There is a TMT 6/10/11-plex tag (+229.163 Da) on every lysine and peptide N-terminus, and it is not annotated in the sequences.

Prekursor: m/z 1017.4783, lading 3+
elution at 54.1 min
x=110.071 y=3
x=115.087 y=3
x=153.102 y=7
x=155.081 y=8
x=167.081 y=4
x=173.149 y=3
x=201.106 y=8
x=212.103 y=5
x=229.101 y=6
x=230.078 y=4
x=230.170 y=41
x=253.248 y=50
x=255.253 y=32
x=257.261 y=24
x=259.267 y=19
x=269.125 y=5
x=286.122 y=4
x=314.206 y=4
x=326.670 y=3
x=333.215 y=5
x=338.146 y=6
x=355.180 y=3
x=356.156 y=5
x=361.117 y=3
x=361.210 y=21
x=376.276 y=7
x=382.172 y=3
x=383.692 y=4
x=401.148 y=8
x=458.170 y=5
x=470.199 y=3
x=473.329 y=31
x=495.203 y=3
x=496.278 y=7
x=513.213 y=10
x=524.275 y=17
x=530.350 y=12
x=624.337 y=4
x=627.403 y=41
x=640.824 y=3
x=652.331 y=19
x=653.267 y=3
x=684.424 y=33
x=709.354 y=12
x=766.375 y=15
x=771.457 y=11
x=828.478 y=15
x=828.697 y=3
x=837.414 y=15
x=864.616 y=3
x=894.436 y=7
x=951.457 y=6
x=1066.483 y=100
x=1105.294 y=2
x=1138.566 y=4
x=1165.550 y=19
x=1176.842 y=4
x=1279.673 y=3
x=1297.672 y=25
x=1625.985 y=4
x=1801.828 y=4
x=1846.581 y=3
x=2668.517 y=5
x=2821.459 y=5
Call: MYQGGAGGDVPMGDGMPGGGSNGSGPGPK, probability 99%
Elemental formula: C121[13C]8H202N34[15N]2O43S3; Monoisotopic mass: 3049.4098 Da; Precursor error: +1.1 ppm; Intensity explained: 71%; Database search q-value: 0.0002; Order taken from the database: P11-M16, P17-N22
Peak identities: 155.08 int(PG), 201.11 int(PM-CO), 212.10 int(PGG), 229.10 int(PM), 230.08 int(GGD), 230.17 tag ion, 269.13 int(PGGG), 286.12 int(PMG), 314.21 y4²⁺, 333.22 a1, 356.16 int(PGGGS), 361.12 int(MGDG), 361.21 b1, 376.28 y1, 401.15 int(PMGD), 458.17 int(PMGDG), 470.20 int(PGGGSN), 473.33 y2, 496.28 a2, 524.28 b2, 530.35 y3, 624.34 a3, 627.40 y4, 640.82 y13-NH3²⁺, 652.33 b3, 684.42 y5, 709.35 b4, 766.38 b5, 771.46 y6, 828.48 y7, 837.41 b6, 894.44 b7, 951.46 b8, 1066.48 b9, 1165.55 b10, 1297.67 y13

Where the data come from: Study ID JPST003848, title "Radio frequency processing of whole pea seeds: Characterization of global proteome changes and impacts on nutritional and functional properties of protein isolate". This one is from Lathyrus oleraceus subsp. oleraceus. Recorded for this sample: material: seed protein isolate. Digestion protease: trypsin. The instrument was Q Exactive.